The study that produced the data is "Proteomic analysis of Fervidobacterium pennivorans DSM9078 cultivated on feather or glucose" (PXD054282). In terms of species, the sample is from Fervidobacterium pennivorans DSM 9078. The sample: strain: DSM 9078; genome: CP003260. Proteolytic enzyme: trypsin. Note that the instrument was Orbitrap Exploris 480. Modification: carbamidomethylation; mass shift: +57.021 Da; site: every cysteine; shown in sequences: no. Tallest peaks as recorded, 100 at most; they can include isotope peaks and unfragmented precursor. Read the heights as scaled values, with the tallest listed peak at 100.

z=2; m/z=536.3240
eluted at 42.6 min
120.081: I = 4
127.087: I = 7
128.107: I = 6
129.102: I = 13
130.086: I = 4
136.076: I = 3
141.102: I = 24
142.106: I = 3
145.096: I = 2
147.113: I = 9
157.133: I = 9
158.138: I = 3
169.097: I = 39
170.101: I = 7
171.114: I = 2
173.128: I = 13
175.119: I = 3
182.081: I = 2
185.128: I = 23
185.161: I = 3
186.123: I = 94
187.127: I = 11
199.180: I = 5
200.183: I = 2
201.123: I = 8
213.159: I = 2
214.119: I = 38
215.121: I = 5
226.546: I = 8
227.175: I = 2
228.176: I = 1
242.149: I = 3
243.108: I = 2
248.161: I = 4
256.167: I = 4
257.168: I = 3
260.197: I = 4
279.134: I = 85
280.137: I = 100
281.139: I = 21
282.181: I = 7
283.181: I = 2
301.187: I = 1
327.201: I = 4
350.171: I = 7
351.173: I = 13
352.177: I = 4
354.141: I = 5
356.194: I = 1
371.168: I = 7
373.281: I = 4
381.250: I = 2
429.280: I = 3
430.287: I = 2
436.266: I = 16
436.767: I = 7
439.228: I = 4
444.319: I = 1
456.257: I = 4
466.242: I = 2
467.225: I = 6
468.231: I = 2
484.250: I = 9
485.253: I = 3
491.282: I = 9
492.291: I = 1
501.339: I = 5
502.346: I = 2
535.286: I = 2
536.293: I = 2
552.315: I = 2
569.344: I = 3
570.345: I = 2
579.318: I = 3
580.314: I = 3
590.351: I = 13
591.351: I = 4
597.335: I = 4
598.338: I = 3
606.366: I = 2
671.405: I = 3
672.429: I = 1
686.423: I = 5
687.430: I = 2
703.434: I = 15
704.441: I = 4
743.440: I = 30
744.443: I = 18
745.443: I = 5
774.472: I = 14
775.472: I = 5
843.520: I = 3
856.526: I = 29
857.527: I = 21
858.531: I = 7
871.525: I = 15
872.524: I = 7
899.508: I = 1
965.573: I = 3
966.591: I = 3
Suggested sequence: VTPAIVGSVTK
Confidence in the match: 90%
Modifications: none | Precursor error: -0.1 ppm | Backbone bonds with an ion: 7 of 10 | Protein match: NADH:ubiquinone oxidoreductase, NADH-binding (51 kD) subunit (Ferpe_1118, H9UCH6) | Location: 599-609 | Protein's organism: Fervidobacterium pennivorans | Precursor neutral mass: 1070.633 Da | Stretches of unproven order: V1-T2, G7-V9
Annotation: {"129.102": "y(1)-18", "130.086": "y(1)-17", "147.113": "y(1)", "173.128": "a(2)", "201.123": "b(2)", "248.161": "y(2)", "436.266": "y(9)^2+", "436.767": "y(9)^2+ 13C", "491.282": "y(5)", "590.351": "y(6)", "591.351": "y(6) 13C", "703.434": "y(7)", "704.441": "y(7) 13C", "774.472": "y(8)", "775.472": "y(8) 13C", "871.525": "y(9)", "872.524": "y(9) 13C"}